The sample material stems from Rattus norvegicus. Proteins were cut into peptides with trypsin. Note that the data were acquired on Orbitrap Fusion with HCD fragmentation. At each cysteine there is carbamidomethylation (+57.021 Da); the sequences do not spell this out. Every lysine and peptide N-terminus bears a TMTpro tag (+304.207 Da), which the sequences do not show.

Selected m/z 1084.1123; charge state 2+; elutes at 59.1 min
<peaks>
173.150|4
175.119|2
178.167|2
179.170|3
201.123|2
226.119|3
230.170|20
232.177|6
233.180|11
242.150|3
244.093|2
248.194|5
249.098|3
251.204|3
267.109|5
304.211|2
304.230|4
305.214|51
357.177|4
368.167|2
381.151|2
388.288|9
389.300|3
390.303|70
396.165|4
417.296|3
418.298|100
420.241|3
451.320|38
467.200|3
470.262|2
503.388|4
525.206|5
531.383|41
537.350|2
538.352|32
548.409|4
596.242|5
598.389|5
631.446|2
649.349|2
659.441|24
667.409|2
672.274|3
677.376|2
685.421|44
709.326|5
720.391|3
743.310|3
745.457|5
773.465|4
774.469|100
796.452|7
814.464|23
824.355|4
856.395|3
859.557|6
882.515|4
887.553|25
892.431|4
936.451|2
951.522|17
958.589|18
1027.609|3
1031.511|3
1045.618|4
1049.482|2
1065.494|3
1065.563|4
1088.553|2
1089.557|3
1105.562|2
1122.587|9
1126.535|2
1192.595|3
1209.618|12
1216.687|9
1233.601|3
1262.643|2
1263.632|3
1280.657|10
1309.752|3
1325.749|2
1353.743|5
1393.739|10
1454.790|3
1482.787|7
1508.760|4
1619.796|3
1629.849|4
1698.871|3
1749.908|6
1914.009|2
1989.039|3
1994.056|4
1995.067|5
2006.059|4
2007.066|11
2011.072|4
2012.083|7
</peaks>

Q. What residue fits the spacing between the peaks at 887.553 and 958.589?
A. The gap amounts to 71.036; the matching residue is alanine (A) at residue mass 71.037.

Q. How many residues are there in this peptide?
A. Length: 14 residues.

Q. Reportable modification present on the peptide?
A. Negative.

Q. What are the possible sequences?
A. ILQDIASGNHEFSK
Probability correct: 90%

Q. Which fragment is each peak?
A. 242.15: LQ internal, 244.09: QD internal, 249.10: HE-H2O internal, 267.11: HE internal, 305.21: tag ion, 357.18: LQD internal, 381.15: NHE internal, 390.30: a1, 396.17: SGNH internal, 418.30: b1, 451.32: y1, 470.26: LQDI internal, 503.39: a2, 531.38: b2, 538.35: y2, 631.45: a3, 659.44: b3, 667.41: y3-H2O, 677.38: b10^2, 685.42: y3, 774.47: b4, 796.45: y4-H2O, 814.46: y4, 859.56: a5, 887.55: b5, 951.52: y5, 958.59: b6, 1027.61: b7-H2O, 1045.62: b7, 1065.56: y6, 1105.56: y7-NH3, 1122.59: y7, 1192.60: y8-NH3, 1209.62: y8, 1216.69: b9, 1262.64: y9-H2O, 1263.63: y9-NH3, 1280.66: y9, 1325.75: a10, 1353.74: b10, 1393.74: y10, 1454.79: a11, 1482.79: b11, 1508.76: y11, 1619.80: y12-NH3, 1629.85: b12, 1698.87: b13-H2O, 1749.91: y13